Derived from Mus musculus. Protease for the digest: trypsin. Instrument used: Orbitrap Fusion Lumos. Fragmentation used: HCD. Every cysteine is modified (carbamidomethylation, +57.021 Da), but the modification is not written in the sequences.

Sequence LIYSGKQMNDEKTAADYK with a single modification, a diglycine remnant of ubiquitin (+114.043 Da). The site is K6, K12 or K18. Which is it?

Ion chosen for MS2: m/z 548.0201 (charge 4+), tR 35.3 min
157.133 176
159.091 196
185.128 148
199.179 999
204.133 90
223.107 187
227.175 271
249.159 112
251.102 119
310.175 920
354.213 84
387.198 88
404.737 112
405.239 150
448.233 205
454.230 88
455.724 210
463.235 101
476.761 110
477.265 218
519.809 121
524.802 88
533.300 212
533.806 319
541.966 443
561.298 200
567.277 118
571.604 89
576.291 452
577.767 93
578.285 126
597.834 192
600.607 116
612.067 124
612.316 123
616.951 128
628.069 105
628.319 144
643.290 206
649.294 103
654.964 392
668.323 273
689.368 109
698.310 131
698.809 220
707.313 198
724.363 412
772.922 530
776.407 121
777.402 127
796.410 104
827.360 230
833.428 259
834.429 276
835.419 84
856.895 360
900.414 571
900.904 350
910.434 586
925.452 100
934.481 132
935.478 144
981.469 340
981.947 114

Localization to K6 is in line with y11++ at 643.290, y12++ at 707.313 and y7 at 796.410; localization to K12 is not. Placement on K6 fits y2 at 310.175, y11++ at 643.290 and y6 at 668.323; placement on K18 does not. With the modification at K6, the peptide reads LIYSGK(+114.04)QMNDEKTAADYK.

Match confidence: 0.99
Fragment ions:
310.175 y2
567.277 y5
668.323 y6
796.410 y7
925.452 y8
463.235 y8++
577.767 y10++
643.290 y11++
707.313 y12++
856.895 y14++
571.604 y14+++
900.414 y15++
600.607 y15+++
981.947 y16++
654.964 y16+++
227.175 b2
477.265 b4
454.230 y8-H2O++
698.310 y12-H2O++
698.809 y12-NH3++
199.179 a2
387.198 int. SGK(+114.04)